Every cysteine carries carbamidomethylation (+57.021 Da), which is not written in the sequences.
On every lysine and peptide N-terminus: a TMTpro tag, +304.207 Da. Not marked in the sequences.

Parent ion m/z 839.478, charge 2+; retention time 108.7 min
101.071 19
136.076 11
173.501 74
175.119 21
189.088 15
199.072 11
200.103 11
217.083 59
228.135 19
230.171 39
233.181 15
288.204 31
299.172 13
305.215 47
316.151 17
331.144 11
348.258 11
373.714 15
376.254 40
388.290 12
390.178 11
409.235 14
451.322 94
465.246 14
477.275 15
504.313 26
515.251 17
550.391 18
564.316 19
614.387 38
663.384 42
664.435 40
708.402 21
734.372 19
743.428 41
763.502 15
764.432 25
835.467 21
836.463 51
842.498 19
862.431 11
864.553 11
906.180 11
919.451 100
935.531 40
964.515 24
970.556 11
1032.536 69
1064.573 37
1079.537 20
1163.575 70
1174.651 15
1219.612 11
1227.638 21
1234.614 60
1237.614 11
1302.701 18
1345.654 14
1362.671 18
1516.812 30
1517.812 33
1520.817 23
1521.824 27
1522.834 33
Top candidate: AQGFQVEYK (confidence 99%)
Mods: only the fixed ones; Formula: C65[13C]14H122N14[15N]4O21; Explained intensity: 32%; Backbone bonds with an ion: 7 of 8; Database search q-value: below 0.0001; Source protein: Double-stranded RNA-binding protein Staufen homolog 1 (Stau1, Q9Z108); Organism: Mus musculus; Precursor neutral mass: 1676.941 Da; Order taken from the database: G3-F4
Fragment matches:
| m/z | ion |
|---|---|
| 101.07 | imm Q |
| 136.08 | imm Y |
| 305.22 | whole tag |
| 348.26 | a1 |
| 376.25 | b1 |
| 451.32 | y1 |
| 504.31 | b2 |
| 614.39 | y2 |
| 708.40 | b4 |
| 743.43 | y3 |
| 836.46 | b5 |
| 842.50 | y4 |
| 935.53 | b6 |
| 970.56 | y5 |
| 1064.57 | b7 |
| 1174.65 | y7 |
| 1227.64 | b8 |
| 1302.70 | y8 |
Probably mixed in: CVVTAEDGTQSEATVNVK (3+, m/z 839.45): y2 550.39, b2 564.32, b3 663.38, y3 664.44, y4 763.50, b4 764.43, b5 835.47, y5 864.55, b6 964.52, b7 1079.54, b9 1237.61

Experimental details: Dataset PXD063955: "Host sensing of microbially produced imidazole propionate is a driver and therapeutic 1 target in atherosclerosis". The sample comes from Mus musculus. Enzyme used for proteolysis: trypsin. Instrument: Orbitrap Fusion, HCD.